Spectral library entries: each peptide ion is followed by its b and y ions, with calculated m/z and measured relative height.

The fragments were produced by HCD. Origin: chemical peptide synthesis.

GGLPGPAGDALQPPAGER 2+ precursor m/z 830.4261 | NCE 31
716.863 [999] <y15^2+>
626.326 [925] <y6>
1110.554 [184] <y11>
938.505 [184] <y9>
754.384 [168] <y7>
639.826 [141] <y13^2+>
867.468 [136] <y8>
1335.665 [108] <y14>
1278.644 [101] <y13>
1432.718 [82] <y15>
1053.532 [78] <y10>
668.336 [71] <y14^2+>
1181.591 [65] <y12>
529.273 [61] <y5>
175.119 [57] <y1>
773.405 [56] <y16^2+>
1034.526 [53] <b12>
228.134 [45] <b3>
382.208 [23] <b5>
361.183 [21] <y3>
906.468 [13] <b11>
432.220 [11] <y4>
325.187 [10] <b4>
550.298 [10] <b7>
793.384 [7] <b10>

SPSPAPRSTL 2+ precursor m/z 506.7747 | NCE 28
741.425 [999] <y7>
828.457 [548] <y8>
185.092 [443] <b2>
371.216 [425] <y7^2+>
573.336 [356] <y5>
272.124 [219] <b3>
414.732 [207] <y8^2+>
463.259 [181] <y9^2+>
644.373 [163] <y6>
440.214 [27] <b5>
441.227 [24] <b9^2+>
132.102 [20] <y1>
925.510 [13] <y9>
881.448 [12] <b9>
287.171 [11] <y5^2+>
476.283 [10] <y4>
322.690 [10] <y6^2+>
369.177 [7] <b4>
233.150 [5] <y2>

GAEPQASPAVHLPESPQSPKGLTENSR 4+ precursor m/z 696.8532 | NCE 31
813.908 [999] <y15^2+>
843.102 [434] <y24^3+>
715.375 [239] <y20^3+>
692.846 [200] <b14^2+>
744.385 [199] <y21^3+>
700.860 [160] <y13^2+>
129.066 [156] <b2>
870.450 [145] <y16^2+>
768.064 [142] <y22^3+>
938.979 [127] <y17^2+>
626.322 [123] <y17^3+>
776.390 [107] <y7>
670.341 [106] <b20^3+>
810.751 [102] <y23^3+>
1072.558 [98] <y20^2+>
657.344 [98] <y12^2+>
258.108 [95] <b3>
542.941 [84] <y15^3+>
1001.537 [77] <y9>
1151.593 [67] <y22^2+>
628.325 [61] <b13^2+>
175.119 [59] <y1>
501.272 [58] <y9^2+>
809.379 [50] <b9>

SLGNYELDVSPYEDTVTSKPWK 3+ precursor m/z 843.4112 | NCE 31
725.864 [999] <y12^2+>
430.245 [808] <y3>
1450.721 [692] <y12>
769.380 [638] <y13^2+>
201.123 [616] <b2>
1537.753 [513] <y13>
1061.563 [370] <y9>
746.420 [347] <y6>
1190.605 [278] <y10>
876.428 [271] <y15^2+>
845.488 [240] <y7>
946.536 [225] <y8>
558.340 [211] <y4>
645.372 [187] <y5>
258.145 [177] <b3>
818.914 [172] <y14^2+>
372.188 [161] <b4>
932.970 [161] <y16^2+>
147.113 [134] <y1>
1353.668 [127] <y11>
535.251 [127] <b5>
997.491 [113] <y17^2+>

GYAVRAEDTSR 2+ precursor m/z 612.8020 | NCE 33
363.199 [999] <y3>
862.405 [349] <b8>
175.119 [342] <y1>
292.129 [335] <b3>
221.092 [285] <b2>
678.305 [142] <y6>
478.226 [91] <y4>
547.299 [63] <b5>
747.378 [49] <b7>
607.268 [47] <y5>
262.151 [45] <y2>
1050.485 [40] <b10>
502.760 [34] <y9^2+>
963.453 [32] <b9>
391.198 [28] <b4>
467.241 [28] <y8^2+>
417.707 [27] <y7^2+>
618.336 [11] <b6>
584.291 [9] <y10^2+>
482.230 [6] <b9^2+>
834.406 [4] <y7>
1004.512 [3] <y9>
431.706 [2] <b8^2+>

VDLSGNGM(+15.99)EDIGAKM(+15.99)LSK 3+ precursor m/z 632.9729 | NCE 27
785.366 [999] <y15^2+>
741.850 [585] <y14^2+>
841.908 [513] <y16^2+>
899.422 [355] <y17^2+>
215.103 [302] <b2>
656.318 [135] <y12^2+>
713.339 [114] <y13^2+>
328.187 [102] <b3>
432.255 [69] <y8^2+>
750.418 [64] <y7>
415.219 [57] <b4>
863.502 [37] <y8>
234.145 [21] <y2>
494.264 [20] <y4>
978.529 [19] <y9>
375.713 [19] <y7^2+>
147.113 [17] <y1>
1034.410 [15] <b10>
554.289 [13] <y10^2+>
347.229 [11] <y3>
693.396 [8] <y6>
622.359 [8] <y5>
627.807 [8] <y11^2+>
790.340 [8] <b8>
1107.571 [7] <y10>
489.768 [7] <y9^2+>
586.283 [7] <b6>
472.240 [6] <b5>

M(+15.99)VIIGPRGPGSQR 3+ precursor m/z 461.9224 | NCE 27
569.328 [999] <y11^2+>
512.786 [634] <y10^2+>
456.244 [422] <y9^2+>
618.862 [152] <y12^2+>
247.111 [128] <b2>
360.195 [99] <b3>
427.733 [62] <y8^2+>
175.119 [29] <y1>
303.178 [23] <y2>
601.305 [14] <y6>
473.279 [9] <b4>
544.284 [7] <y5>

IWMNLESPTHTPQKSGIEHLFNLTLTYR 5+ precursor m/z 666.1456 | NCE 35
300.171 [999] <b2>
653.362 [780] <y5>
1027.557 [736] <y8>
552.314 [563] <y4>
880.489 [531] <y7>
175.119 [510] <y1>
439.230 [484] <y3>
1009.047 [354] <y17^2+>
847.447 [329] <y22^3+>
766.446 [251] <y6>
1140.641 [251] <y9>
639.354 [239] <y10^2+>
818.436 [217] <y21^3+>
752.403 [163] <y19^3+>
545.254 [163] <b4>
1059.571 [160] <y18^2+>
658.338 [160] <b5>
338.182 [148] <y2>
896.491 [126] <y15^2+>
890.461 [124] <y23^3+>
832.444 [110] <y14^2+>
431.211 [78] <b3>
673.034 [71] <y17^3+>
703.875 [69] <y11^2+>
514.282 [62] <y8^2+>
603.298 [58] <b16^3+>
584.291 [50] <b15^3+>
526.288 [45] <y13^3+>
220.119 [44] <y3^2+>

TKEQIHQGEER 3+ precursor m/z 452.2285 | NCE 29
563.268 [999] <y9^2+>
490.226 [515] <y4>
618.284 [460] <y5>
378.175 [335] <y6^2+>
755.343 [175] <y6>
304.162 [129] <y2>
175.119 [123] <y1>
498.746 [121] <y8^2+>
230.150 [109] <b2>